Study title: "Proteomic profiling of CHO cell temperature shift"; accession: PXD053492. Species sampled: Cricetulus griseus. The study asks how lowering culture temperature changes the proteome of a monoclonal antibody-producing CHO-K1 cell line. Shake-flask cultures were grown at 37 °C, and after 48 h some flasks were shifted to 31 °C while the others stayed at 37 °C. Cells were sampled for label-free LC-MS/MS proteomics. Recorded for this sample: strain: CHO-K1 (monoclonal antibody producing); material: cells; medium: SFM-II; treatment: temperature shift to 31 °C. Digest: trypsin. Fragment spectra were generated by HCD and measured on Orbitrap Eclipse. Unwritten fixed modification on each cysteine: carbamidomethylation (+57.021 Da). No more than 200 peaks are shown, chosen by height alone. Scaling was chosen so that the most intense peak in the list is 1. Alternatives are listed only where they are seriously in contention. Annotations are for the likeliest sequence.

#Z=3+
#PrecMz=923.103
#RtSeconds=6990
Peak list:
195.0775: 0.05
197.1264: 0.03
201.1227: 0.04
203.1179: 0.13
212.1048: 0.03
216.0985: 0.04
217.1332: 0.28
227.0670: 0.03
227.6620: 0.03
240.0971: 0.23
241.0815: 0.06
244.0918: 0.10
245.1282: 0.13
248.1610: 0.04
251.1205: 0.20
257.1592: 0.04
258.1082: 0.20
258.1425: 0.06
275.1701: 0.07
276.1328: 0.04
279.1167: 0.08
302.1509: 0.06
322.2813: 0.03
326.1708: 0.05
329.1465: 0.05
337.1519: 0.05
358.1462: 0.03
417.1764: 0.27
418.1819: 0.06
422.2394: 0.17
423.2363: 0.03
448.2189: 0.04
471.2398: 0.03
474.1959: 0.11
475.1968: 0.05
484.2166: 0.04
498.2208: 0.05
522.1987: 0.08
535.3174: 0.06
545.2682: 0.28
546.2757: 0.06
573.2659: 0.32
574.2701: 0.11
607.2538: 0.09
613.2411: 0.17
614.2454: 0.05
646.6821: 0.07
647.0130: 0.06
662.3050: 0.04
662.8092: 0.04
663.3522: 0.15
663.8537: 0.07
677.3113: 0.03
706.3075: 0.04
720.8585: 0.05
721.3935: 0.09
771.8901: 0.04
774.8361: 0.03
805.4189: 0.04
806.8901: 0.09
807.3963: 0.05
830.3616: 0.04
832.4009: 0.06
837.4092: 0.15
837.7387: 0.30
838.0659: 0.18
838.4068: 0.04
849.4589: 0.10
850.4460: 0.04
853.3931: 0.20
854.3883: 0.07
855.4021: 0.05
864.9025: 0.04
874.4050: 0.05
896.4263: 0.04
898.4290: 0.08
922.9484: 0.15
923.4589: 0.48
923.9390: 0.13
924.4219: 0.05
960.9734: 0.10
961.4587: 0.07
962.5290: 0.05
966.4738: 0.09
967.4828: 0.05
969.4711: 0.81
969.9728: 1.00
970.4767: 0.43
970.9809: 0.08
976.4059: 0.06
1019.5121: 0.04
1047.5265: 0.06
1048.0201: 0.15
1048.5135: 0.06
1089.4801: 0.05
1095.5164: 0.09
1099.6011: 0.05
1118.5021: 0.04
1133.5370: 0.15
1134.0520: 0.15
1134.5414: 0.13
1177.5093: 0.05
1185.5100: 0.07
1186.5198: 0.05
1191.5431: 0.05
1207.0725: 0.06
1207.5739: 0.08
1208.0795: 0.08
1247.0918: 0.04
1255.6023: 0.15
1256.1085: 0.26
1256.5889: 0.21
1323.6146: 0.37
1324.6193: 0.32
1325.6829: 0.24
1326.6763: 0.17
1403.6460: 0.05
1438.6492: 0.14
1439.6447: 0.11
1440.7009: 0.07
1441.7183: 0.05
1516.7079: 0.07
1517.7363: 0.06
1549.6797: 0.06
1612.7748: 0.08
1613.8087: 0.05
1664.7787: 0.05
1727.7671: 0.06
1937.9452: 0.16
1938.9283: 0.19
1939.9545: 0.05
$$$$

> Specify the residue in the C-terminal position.
Lysine, K.

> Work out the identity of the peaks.
mz,ion
275.1701,y2
422.2394,y3
535.3174,y4
721.3935,y5
849.4589,y6
962.5290,y7
1099.6011,y8
1325.6829,y10
663.3522,y10²⁺
1440.7009,y11
720.8585,y11²⁺
1612.7748,y13
806.8901,y13²⁺
1727.7671,y14
1937.9452,y16
969.4711,y16²⁺
1047.5265,y18²⁺
1133.5370,y20²⁺
1207.0725,y21²⁺
1255.6023,y22²⁺
258.1082,b2
830.3616,b8
257.1592,y2-H2O
258.1425,y2-NH3
855.4021,y14-H2O²⁺
960.9734,y16-NH3²⁺
240.0971,b2-H2O
241.0815,b2-NH3
337.1519,b3-H2O
484.2166,b4-H2O
302.1509,int PFG
326.1708,int PLD
329.1465,int GDGV
417.1764,int PFGD
474.1959,int PFGDG
498.2208,int PLDGD
573.2659,int PFGDGV
613.2411,int PLDGDD
418.1819,int PFGD isotope
475.1968,int PFGDG isotope
574.2701,int PFGDGV isotope
614.2454,int PLDGDD isotope
663.8537,y10²⁺ isotope
807.3963,y13²⁺ isotope
969.9728,y16²⁺ isotope
970.4767,y16²⁺ 2nd isotope
970.9809,y16²⁺ 3rd isotope
1048.0201,y18²⁺ isotope
1048.5135,y18²⁺ 2nd isotope
1207.5739,y21²⁺ isotope
1208.0795,y21²⁺ 2nd isotope
1256.1085,y22²⁺ isotope
1326.6763,y10 isotope

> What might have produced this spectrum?
1. EQPFGDGVPLDGDDPEHIQWIFQK, 99%
Further peaks fit a co-eluting peptide: FMQDPMEIFVDDETK/2 at m/z 922.90, with y2 248.1610, b2 279.1167, b4 522.1987, y5 607.2538, y7 853.3931, y8 966.4738, y9 1095.5164, y11 1323.6146